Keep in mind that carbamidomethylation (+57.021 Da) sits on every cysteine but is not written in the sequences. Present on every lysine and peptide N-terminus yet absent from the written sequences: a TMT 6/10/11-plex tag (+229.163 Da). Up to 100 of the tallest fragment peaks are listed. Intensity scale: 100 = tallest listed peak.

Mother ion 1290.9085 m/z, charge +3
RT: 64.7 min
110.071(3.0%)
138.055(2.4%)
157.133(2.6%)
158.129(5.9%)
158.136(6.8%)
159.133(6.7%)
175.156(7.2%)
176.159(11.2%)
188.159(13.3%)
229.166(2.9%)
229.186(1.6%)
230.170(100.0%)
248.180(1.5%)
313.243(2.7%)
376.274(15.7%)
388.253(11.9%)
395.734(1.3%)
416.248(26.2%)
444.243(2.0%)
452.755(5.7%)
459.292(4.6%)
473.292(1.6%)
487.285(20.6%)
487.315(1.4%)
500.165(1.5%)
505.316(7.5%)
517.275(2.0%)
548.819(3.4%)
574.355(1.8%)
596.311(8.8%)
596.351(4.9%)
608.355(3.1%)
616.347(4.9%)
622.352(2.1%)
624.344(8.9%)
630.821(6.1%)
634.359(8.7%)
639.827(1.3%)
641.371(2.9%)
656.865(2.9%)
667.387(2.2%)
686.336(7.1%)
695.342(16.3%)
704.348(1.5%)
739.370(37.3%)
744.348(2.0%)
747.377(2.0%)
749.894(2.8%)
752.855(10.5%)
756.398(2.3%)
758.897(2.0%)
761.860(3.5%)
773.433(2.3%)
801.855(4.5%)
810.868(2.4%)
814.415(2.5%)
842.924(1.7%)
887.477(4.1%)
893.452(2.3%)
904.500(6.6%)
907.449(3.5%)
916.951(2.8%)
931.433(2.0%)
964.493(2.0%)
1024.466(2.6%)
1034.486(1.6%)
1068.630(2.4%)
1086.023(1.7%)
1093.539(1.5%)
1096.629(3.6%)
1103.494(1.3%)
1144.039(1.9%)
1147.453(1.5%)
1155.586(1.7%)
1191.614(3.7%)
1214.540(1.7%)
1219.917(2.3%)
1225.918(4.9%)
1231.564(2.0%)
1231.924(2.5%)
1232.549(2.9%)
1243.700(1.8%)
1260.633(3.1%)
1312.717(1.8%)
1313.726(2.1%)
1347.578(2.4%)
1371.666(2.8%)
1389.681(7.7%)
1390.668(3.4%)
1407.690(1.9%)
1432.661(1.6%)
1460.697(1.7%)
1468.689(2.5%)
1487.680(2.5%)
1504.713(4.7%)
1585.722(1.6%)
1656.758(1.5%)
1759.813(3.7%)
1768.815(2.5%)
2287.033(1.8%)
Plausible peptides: {"WAHDKFS(+79.97)GEEGEIEDDES(+79.97)GTENREEK": "98%"}
Mods: phosphorylation on S7 and phosphorylation on S18
Chemical formula: C149[13C]12H245N38[15N]3O65P2
Monoisotopic mass: 3869.6915 Da
Precursor mass error: +3.1 ppm
Bonds covered: 13 of 25
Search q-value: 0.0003
Stretches of unproven order: S7-S18, G19-T20
Labelled peaks: 110.071 = H immonium | 230.170 = cleaved tag | 376.274 = y1 | 388.253 = a1 | 395.734 = y4²⁺ | 416.248 = b1 | 444.243 = y5-NH3²⁺ | 452.755 = y5²⁺ | 459.292 = a2 | 473.292 = internal-DK | 487.285 = b2 | 505.316 = y2 | 517.275 = y6²⁺ | 548.819 = b5²⁺ | 596.311 = y8²⁺ | 596.351 = a3 | 616.347 = y3-H2O | 622.352 = b6²⁺ | 624.344 = b3 | 630.821 = y9-H3PO4²⁺ | 634.359 = y3 | 656.865 = b7-H3PO4²⁺ | 695.342 = y10-H3PO4²⁺ | 739.370 = b4 | 749.894 = b9-H3PO4²⁺ | 752.855 = y11-H3PO4²⁺ | 773.433 = y4-NH3 | 814.415 = b10-H3PO4²⁺ | 842.924 = b11-H3PO4²⁺ | 887.477 = y5-NH3 | 904.500 = y5 | 907.449 = b12-H3PO4²⁺ | 931.433 = y14-H3PO4²⁺ | 1024.466 = y16-H3PO4²⁺ | 1068.630 = a5 | 1086.023 = b15-H3PO4²⁺ | 1096.629 = b5 | 1191.614 = y8 | 1243.700 = b6 | 1260.633 = y9-H3PO4 | 1312.717 = b7-H3PO4 | 1313.726 = b7-H3PO4 13C | 1389.681 = y10-H3PO4 | 1504.713 = y11-H3PO4

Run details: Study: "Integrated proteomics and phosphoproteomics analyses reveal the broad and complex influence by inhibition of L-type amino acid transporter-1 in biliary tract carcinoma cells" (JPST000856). The biological material was derived from Homo sapiens. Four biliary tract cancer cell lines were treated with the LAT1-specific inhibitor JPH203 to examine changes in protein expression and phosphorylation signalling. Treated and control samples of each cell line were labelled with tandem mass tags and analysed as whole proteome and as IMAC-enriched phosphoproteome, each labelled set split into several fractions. Sample conditions: strain: KKU-100; material: biliary tract cancer cells; extract: IMAC phosphopeptide enrichment. Digested with trypsin. Spectra from Q Exactive.